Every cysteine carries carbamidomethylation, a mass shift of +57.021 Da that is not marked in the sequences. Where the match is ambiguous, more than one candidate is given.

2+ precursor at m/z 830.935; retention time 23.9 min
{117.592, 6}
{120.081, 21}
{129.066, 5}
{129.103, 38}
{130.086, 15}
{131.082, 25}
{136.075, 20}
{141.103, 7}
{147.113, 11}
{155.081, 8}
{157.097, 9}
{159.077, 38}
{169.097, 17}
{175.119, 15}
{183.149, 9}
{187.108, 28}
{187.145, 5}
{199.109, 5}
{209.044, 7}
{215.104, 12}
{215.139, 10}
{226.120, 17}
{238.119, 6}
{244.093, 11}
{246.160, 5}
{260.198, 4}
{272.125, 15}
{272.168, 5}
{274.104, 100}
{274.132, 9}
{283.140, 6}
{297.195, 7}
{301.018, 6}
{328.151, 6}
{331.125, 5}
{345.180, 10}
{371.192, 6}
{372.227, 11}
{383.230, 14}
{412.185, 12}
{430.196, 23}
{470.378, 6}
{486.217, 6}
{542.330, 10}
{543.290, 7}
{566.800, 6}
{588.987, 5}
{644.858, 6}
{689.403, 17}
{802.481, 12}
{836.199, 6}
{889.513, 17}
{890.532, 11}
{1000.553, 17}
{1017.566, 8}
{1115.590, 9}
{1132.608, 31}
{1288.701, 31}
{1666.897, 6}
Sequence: SADVGVDQSLFD[Dehydrated]GKLK
Match confidence: very likely, 85%
Not ruled out: none in contention
Modified residues: dehydration on D12 | Theoretical neutral mass: 1659.8468 Da | Share of listed intensity explained: 68% | Bond coverage: 12 of 15 | Protein: Putative Vitamin B12 transporter BtuB (NITMOv2_1830, A0A0K2GBC1) | Position in protein: 481-496 | Organism: Nitrospira moscoviensis | Measured neutral mass: 1659.855 Da | Order not shown by the fragments: S1-A2, D12-K14
Assignments: imm F at 120.08; y1-18 at 129.10; y1-17 at 130.09; a2 at 131.08; y1 at 147.11; int VG at 157.10; b2 at 159.08; int DV-28 at 187.11; int DV at 215.10; int DQ at 244.09; y2 at 260.20; int DVG at 272.13; b3 at 274.10; int D[Dehydrated]GK at 283.14; int DQS at 331.13; int DVGV at 371.19; b5-18 at 412.19; b5 at 430.20; y5 at 542.33; y10^2 at 566.80; y12^2 at 644.86; y6 at 689.40; y7 at 802.48; y8 at 889.51; y9-17 at 1000.55; y9 at 1017.57; y10-17 at 1115.59; y10 at 1132.61; y12 at 1288.70

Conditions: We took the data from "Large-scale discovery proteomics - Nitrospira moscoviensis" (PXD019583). Species sampled: Nitrospira moscoviensis. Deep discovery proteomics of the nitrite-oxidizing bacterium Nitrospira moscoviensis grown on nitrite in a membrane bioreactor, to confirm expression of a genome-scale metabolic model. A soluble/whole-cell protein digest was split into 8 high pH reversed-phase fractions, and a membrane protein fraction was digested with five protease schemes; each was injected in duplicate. Sample details: strain: M-1; genome: NZ_CP011801.1; material: cells; medium: NOB mineral salts medium with nitrite; setting: membrane bioreactor, steady state; extract: membrane protein fraction (DDM solubilised). Enzymatic digestion was performed using trypsin. Data acquired on Q Exactive.